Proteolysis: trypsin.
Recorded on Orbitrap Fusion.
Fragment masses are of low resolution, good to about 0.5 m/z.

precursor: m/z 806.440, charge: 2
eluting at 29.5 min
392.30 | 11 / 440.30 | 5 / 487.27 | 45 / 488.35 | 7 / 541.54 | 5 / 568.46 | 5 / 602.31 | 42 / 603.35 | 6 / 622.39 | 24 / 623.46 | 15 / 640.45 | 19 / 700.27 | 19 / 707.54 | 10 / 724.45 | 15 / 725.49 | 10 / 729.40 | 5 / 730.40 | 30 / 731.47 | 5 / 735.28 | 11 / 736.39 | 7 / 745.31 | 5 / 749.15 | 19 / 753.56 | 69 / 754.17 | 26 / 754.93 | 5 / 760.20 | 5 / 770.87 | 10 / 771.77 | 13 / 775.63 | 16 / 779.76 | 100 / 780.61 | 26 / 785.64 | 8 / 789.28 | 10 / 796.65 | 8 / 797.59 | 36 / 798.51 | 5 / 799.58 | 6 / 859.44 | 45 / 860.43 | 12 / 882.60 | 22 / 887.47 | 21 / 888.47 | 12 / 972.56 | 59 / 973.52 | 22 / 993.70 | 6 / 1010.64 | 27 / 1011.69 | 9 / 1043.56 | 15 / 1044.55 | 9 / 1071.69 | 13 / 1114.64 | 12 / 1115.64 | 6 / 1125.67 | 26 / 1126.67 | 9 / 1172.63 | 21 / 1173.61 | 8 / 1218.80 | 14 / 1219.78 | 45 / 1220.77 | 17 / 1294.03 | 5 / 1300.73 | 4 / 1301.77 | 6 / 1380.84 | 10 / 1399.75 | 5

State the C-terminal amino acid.
R = arginine.

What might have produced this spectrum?
IVNITVLEQDPASGR (0.99)

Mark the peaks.
y5 487.27
y6 602.31
y7 730.40
y8 859.44
y9 972.56
y10 1071.69
y11 1172.63
y13 1399.75
b4 440.30
b5 541.54
b6 640.45
b7 753.56
b8 882.60
b9 1010.64
b10 1125.67
b13 1380.84
b6-H2O 622.39
b9-NH3 993.70
precursor-H2O 2+ 797.59
y5 isotope 488.35
y6 isotope 603.35
y7 isotope 731.47
y8 isotope 860.43
y9 isotope 973.52
b9 isotope 1011.69
b10 isotope 1126.67
y11 isotope 1173.61

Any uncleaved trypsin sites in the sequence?
None present.

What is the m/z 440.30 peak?
m/z 440.30 corresponds to b4, i.e. the first 4 residues (IVNI), charge 1+.

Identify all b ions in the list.
b4, b5, b6, b7, b8, b9, b10 and b13.